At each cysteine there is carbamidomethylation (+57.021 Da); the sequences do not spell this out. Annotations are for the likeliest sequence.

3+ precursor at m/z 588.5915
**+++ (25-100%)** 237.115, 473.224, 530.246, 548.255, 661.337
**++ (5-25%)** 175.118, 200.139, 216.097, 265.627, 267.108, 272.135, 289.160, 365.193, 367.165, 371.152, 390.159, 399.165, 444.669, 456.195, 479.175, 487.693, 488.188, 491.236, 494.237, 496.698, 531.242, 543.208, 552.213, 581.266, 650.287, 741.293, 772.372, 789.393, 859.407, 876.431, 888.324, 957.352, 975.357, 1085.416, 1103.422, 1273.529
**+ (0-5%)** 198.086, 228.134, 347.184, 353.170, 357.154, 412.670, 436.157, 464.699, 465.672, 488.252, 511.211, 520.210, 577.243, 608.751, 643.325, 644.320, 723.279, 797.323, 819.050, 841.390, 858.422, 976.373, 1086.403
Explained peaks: {"y(1)": 175.12, "y(2)": 289.16, "y(3)": 491.24, "y(4)": 548.26, "y(5)": 661.34, "y(6)": 789.39, "y(7)": 876.43, "b(2)": 228.13, "b(3)": 365.19, "b(4)": 494.24, "b(5)": 581.27, "b(6)": 741.29, "b(6)^2": 371.15, "b(7)": 888.32, "b(7)^2": 444.67, "b(8)": 975.36, "b(8)^2": 488.19, "b(9)": 1103.42, "b(9)^2": 552.21, "b(10)^2": 608.75, "b(11)": 1273.53, "y(2)-NH3": 272.14, "y(3)-H2O": 473.22, "y(4)-H2O": 530.25, "y(5)-NH3": 644.32, "y(6)-NH3": 772.37, "y(7)-H2O": 858.42, "y(7)-NH3": 859.41, "b(3)-H2O": 347.18, "b(6)-H2O": 723.28, "b(7)-NH3^2": 436.16, "b(8)-H2O": 957.35, "b(8)-H2O^2": 479.18, "b(9)-H2O": 1085.42, "b(9)-NH3": 1086.40, "b(9)-H2O^2": 543.21, "a(2)": 200.14, "int(SQ-H2O)": 198.09, "int(SQ)": 216.10, "int(HE)": 267.11}
Peptide: NIHESCM[Oxidation]SQIGW[Oxidation]NR [fairly high, 90%]
Molecular formula: C71H110N24O25S2 | Calculated monoisotopic mass: 1762.7515 Da | Error: +0.6 ppm | Bond coverage: 12 of 13 | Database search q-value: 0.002

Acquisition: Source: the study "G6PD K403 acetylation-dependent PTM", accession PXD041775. Source organism: Homo sapiens. Digestion protease: trypsin. Instrument: Q Exactive (fragmentation by HCD).